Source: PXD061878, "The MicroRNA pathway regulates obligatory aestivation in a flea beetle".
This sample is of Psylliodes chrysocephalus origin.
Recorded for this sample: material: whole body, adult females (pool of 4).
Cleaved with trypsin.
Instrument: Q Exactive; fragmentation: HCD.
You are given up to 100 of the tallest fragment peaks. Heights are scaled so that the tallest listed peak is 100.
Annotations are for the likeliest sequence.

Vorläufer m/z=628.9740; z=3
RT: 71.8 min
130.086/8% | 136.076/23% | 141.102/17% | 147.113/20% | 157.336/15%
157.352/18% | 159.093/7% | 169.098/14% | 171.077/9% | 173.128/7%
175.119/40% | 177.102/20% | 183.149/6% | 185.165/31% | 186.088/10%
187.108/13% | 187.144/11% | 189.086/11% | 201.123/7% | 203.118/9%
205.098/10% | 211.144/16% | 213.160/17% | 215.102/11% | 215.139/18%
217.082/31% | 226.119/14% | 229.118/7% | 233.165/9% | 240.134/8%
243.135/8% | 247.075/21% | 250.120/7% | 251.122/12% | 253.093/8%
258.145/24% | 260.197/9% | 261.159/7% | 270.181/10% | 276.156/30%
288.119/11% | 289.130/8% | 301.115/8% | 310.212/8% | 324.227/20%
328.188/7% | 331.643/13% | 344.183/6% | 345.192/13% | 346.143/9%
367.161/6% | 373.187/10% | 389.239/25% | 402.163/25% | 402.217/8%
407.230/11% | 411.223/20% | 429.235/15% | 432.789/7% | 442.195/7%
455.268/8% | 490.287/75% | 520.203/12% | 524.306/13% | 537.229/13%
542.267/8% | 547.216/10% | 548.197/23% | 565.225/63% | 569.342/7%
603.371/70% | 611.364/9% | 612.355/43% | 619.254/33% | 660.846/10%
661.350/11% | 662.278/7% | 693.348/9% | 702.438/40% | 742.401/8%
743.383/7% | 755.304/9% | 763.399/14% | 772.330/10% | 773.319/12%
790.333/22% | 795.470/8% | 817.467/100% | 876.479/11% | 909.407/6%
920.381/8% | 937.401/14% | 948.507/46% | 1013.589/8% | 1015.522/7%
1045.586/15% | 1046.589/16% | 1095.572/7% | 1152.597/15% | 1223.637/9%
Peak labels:
| m/z | ion |
|---|---|
| 147.113 | y1 |
| 276.156 | y2 |
| 389.239 | y3 |
| 490.287 | y4 |
| 603.371 | y5 |
| 702.438 | y6 |
| 817.467 | y7 |
| 948.507 | y8 |
| 1095.572 | y9 |
| 1152.597 | y10 |
| 1223.637 | y11 |
| 660.846 | y12²⁺ |
| 217.082 | b2 |
| 288.119 | b3 |
| 402.163 | b4 |
| 565.225 | b5 |
| 662.278 | b6 |
| 790.333 | b8 |
| 937.401 | b9 |
| 130.086 | y1-NH3 |
| 258.145 | y2-H2O |
| 547.216 | b5-H2O |
| 548.197 | b5-NH3 |
| 772.330 | b8-H2O |
| 920.381 | b9-NH3 |
| 189.086 | a2 |
| 537.229 | a5 |
| 909.407 | a9 |
| 141.102 | internal PA-CO |
| 169.098 | internal PA |
| 177.102 | internal GF-CO |
| 185.165 | internal VI-CO |
| 186.088 | internal AN |
| 187.108 | internal DV-CO |
| 187.144 | internal IT-CO |
| 205.098 | internal GF |
| 213.160 | internal VI |
| 215.102 | internal DV |
| 215.139 | internal IT |
| 226.119 | internal PAG |
| 243.135 | internal IE |
| 247.075 | internal MD |
| 301.115 | internal DAN |
| 328.188 | internal DVI |
| 344.183 | internal TIE |
| 346.143 | internal MDV |
| 373.187 | internal PAGF |
| 429.235 | internal DVIT |
| 619.254 | internal PAGFMD |
| 136.076 | immonium Y |
| 661.350 | y12²⁺ isotope |
Best match: TDANYPAGFMDVITIEK
Conf.: 0.99
Modified residues: none; Formula: C84H129N19O28S; Error: +1.4 ppm; Explained intensity: 66%; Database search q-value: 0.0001; Protein: 40S ribosomal protein S4 (PSYICH_LOCUS8895, A0A9P0CVN0); Species: Psylliodes chrysocephalus; Stretches of unproven order: T1-D2